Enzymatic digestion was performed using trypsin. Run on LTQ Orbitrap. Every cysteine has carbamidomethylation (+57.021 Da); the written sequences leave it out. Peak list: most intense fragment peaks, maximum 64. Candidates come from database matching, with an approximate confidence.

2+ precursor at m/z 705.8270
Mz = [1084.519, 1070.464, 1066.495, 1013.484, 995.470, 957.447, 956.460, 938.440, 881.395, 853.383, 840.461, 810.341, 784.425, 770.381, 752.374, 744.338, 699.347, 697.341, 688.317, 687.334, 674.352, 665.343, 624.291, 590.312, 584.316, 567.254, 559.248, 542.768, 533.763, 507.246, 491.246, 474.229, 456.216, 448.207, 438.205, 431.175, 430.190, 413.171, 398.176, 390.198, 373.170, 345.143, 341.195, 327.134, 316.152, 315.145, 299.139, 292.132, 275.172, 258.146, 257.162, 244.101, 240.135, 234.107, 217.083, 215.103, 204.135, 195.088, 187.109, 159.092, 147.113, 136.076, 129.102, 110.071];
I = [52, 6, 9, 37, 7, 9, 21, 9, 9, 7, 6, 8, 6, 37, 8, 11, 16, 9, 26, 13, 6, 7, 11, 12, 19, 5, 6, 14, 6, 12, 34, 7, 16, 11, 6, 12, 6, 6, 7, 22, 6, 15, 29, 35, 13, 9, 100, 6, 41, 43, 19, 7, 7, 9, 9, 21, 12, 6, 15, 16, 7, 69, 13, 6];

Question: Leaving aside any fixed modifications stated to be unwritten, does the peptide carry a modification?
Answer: Nope.

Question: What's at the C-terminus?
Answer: Lysine, i.e. K.

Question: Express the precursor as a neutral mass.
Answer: 1409.639 Da [(m/z − 1.00728) × 2].

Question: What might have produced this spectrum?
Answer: YYAGWADKDHGK
ID confidence: 0.99
Could also be: none found

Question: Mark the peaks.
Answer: 110.071 Imm-H, 129.102 y1-H2O, 136.076 Imm-Y, 147.113 y1, 159.092 Imm-W, 187.109 y2-NH3, 195.088 int HG, 204.135 y2, 292.132 int YAG, 299.139 a2, 315.145 int AGW, 327.134 b2, 341.195 y3, 398.176 b3, 438.205 y4-H2O, 456.216 y4, 507.246 y9(2+), 533.763 y10-H2O(2+), 542.768 y10(2+), 584.316 y5, 624.291 y11(2+), 699.347 y6, 752.374 y7-H2O, 770.381 y7, 938.440 y8-H2O, 956.460 y8, 995.470 y9-H2O, 1013.484 y9, 1066.495 y10-H2O, 1070.464 b9, 1084.519 y10

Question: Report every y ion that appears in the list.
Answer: y1, y2, y3, y4, y5, y6, y7, y8, y9, y10 and y11.

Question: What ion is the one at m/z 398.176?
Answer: Assignment for m/z 398.176: b3, i.e. the first 3 residues (YYA), charge 1+.

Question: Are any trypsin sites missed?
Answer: Missed sites: 1, after K8.